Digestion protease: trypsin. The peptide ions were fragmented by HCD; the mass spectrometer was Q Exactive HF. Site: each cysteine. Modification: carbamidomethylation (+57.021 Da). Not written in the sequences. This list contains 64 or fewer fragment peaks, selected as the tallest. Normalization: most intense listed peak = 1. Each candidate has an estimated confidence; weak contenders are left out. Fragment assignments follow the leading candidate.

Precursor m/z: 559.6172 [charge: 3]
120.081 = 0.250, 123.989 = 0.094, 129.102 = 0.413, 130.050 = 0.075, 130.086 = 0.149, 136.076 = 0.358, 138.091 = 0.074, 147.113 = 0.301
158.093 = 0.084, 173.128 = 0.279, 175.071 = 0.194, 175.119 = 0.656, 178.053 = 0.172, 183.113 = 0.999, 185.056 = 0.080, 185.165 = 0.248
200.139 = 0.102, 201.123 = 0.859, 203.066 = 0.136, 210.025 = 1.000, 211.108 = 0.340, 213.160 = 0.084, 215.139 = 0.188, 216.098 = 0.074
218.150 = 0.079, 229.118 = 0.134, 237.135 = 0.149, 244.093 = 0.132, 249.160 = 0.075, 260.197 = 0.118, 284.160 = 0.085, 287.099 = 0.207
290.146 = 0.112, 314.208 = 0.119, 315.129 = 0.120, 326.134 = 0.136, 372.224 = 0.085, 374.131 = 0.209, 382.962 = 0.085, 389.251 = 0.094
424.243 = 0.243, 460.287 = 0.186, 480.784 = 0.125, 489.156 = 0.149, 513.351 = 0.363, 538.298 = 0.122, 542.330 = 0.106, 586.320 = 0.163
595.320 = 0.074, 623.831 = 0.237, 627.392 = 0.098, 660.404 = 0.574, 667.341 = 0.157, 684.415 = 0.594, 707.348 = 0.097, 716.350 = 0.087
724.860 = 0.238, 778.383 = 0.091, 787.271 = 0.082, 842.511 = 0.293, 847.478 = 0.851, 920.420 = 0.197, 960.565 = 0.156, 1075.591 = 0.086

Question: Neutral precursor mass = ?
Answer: Taking the proton mass 1.00728 off the m/z and then multiplying by 3 gives 1675.830 Da.

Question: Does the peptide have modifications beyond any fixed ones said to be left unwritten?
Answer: No reportable modification.

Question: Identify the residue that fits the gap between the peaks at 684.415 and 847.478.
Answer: The interval measures 163.063 and matches tyrosine (Y), residue mass 163.063.

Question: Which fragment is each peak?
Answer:
* 175.119 = y1
* 513.351 = y4
* 627.392 = y5
* 684.415 = y6
* 847.478 = y7
* 424.243 = y7²⁺
* 960.565 = y8
* 480.784 = y8²⁺
* 1075.591 = y9
* 538.298 = y9²⁺
* 595.320 = y10²⁺
* 623.831 = y11²⁺
* 667.341 = y12²⁺
* 724.860 = y13²⁺
* 229.118 = b2
* 158.093 = y1-NH3
* 200.139 = y3-NH3²⁺
* 586.320 = y10-H2O²⁺
* 716.350 = y13-NH3²⁺
* 211.108 = b2-H2O
* 326.134 = b3-H2O
* 201.123 = a2
* 175.071 = DS-CO internal
* 185.056 = DS-H2O internal
* 203.066 = DS internal
* 287.099 = GND internal
* 374.131 = DSGN internal
* 136.076 = imm Y

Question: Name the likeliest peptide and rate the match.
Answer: EVDSGNDIYGNPIKR, highly likely

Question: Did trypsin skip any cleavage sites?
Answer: 1, on the C-terminal side of K14.